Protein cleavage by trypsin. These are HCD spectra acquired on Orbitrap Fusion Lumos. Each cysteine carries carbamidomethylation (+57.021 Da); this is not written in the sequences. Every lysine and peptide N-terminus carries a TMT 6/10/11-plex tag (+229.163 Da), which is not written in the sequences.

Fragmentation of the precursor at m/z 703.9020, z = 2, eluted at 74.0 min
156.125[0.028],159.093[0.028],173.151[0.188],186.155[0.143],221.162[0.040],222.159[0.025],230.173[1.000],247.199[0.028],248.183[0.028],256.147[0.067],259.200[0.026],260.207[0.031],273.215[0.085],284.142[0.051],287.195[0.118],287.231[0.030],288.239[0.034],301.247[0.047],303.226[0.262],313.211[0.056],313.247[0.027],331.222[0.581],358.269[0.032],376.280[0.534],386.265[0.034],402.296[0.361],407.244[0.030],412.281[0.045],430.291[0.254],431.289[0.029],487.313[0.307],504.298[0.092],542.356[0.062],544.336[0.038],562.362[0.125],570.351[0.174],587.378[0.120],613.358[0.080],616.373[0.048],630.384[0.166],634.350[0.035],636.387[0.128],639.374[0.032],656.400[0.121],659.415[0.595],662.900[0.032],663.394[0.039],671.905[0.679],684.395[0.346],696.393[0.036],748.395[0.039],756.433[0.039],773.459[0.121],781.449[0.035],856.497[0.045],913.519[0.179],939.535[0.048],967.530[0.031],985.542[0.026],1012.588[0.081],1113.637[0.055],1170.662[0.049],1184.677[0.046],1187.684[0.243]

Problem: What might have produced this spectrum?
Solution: TVGM[Oxidation]NPWK (confident, 99%)

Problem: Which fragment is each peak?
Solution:
- 230.173: cleaved tag
- 671.905: precursor-CH4SO++
- 659.415: y(3)
- 331.222: b(1)
- 376.280: y(1)
- 402.296: a(2)
- 684.395: b(5)-CH4SO
- 487.313: b(3)
- 303.226: a(1)
- 430.291: b(2)
- 913.519: y(6)-CH4SO
- 570.351: b(4)-CH4SO
- 562.362: y(2)
- 773.459: y(4)
- 1012.588: y(7)-CH4SO
- 412.281: b(2)-H2O
- 856.497: y(5)-CH4SO
- 748.395: b(5)
- 756.433: y(4)-NH3
- 781.449: b(6)-CH4SO
- 634.350: b(4)
- 358.269: y(1)-H2O
- 967.530: b(7)-CH4SO
- 159.093: Imm-W

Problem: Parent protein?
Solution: Malate dehydrogenase (Oxaloacetate-decarboxylating) (NADP(+)) (Dhaf_3085, B8G047), residues 231 to 238.

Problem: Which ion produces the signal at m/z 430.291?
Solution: m/z 430.291 is due to b(2), that is, the first 2 residues (TV), charge 1+.